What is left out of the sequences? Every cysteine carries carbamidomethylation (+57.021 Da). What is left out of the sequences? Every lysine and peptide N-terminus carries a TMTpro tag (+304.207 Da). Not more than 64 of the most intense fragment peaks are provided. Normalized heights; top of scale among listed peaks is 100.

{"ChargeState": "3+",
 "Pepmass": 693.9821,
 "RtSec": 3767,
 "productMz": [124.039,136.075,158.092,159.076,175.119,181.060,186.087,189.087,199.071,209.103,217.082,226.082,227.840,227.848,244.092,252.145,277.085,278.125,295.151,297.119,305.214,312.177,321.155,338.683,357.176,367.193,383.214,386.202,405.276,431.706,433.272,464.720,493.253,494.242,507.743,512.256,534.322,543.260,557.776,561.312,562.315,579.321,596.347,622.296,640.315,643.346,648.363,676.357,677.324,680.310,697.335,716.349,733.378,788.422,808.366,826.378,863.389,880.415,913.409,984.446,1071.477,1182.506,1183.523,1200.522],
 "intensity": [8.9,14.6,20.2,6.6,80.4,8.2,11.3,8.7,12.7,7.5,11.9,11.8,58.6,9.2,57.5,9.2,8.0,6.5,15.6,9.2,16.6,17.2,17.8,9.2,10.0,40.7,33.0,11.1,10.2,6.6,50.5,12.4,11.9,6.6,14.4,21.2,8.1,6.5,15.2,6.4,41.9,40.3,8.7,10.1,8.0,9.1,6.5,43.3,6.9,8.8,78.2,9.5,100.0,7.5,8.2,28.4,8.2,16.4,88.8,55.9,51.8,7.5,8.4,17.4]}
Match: QENGM[+15.9949]ESASEGQEAHR (confidence 99%)
Mods: oxidation on M5; Theoretical neutral mass: 2078.9248 Da; Explained intensity: 72%; Protein: Homeobox protein SIX4 (SIX4, Q9UIU6); Species: Homo sapiens; Measured neutral mass: 2078.924 Da
What each peak is: y1-NH3 = 158.092, internal SA = 159.076, y1 = 175.119, internal GQ = 186.087, internal ES-CO = 189.087, internal ES-H2O = 199.071, internal AH = 209.103, internal ES = 217.082, internal EN-H2O = 226.082, internal EN = 244.092, internal M[+15.9949]E = 277.085, y2-NH3 = 295.151, tag ion = 305.214, y2 = 312.177, y3 = 383.214, a1 = 405.276, b1 = 433.272, y4-H2O = 494.242, y4 = 512.256, a2 = 534.322, b2 = 562.315, y5 = 640.315, a3 = 648.363, b3 = 676.357, y6-NH3 = 680.310, y6 = 697.335, b4-NH3 = 716.349, b4 = 733.378, y7-H2O = 808.366, y7 = 826.378, b5-NH3 = 863.389, b5 = 880.415, y8 = 913.409, y9 = 984.446, y10 = 1071.477, y11-H2O = 1182.506, y11 = 1200.522

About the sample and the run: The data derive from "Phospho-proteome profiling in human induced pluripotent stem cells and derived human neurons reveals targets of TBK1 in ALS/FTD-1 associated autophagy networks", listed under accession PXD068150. This sample is of Homo sapiens origin. Recorded for this sample: method: TMTpro 18-plex, Orbitrap HCD MS2. enzyme=trypsin. Fragmentation: HCD.